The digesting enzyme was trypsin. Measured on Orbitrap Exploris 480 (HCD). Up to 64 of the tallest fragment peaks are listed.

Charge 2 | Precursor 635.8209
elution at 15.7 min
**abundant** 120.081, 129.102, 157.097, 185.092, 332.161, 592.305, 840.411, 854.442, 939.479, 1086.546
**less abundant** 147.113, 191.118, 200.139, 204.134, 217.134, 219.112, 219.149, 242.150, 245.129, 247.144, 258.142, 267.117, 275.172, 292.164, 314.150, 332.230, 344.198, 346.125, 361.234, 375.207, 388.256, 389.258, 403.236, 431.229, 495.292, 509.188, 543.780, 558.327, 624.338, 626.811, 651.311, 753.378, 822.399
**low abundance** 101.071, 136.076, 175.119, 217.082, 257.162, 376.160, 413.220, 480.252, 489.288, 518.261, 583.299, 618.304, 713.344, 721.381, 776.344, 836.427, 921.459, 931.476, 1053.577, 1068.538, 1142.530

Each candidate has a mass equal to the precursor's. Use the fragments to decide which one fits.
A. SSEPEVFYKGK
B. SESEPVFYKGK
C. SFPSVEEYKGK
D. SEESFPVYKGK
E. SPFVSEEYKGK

Option E. How many b and y ions match? 6 for A, 7 for B, 11 for C, 8 for D and 16 for E.

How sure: almost certain
Fragment assignments: 840.411 [y7]; 332.161 [b3]; 939.479 [y8]; 1086.546 [y9]; 120.081 [F immonium]; 129.102 [y1-H2O]; 157.097 [a2]; 592.305 [y10 2+]; 185.092 [b2]; 431.229 [b4]; 219.149 [internal-FV-CO]; 204.134 [y2]; 247.144 [internal-FV]; 753.378 [y6]; 332.230 [y3]; 403.236 [a4]; 245.129 [internal-PF]; 495.292 [y4]; 624.338 [y5]; 346.125 [internal-SEE]; 217.134 [internal-PF-CO]; 147.113 [y1]; 543.780 [y9 2+]; 626.811 [prec-H2O 2+]; 509.188 [internal-SEEY]; 344.198 [internal-PFV]; 822.399 [y7-H2O]; 292.164 [internal-YK]; 314.150 [b3-H2O]; 776.344 [b7]; 583.299 [y10-H2O 2+]; 217.082 [internal-SE]; 136.076 [Y immonium]; 1068.538 [y9-H2O]; 413.220 [b4-H2O]; 518.261 [b5]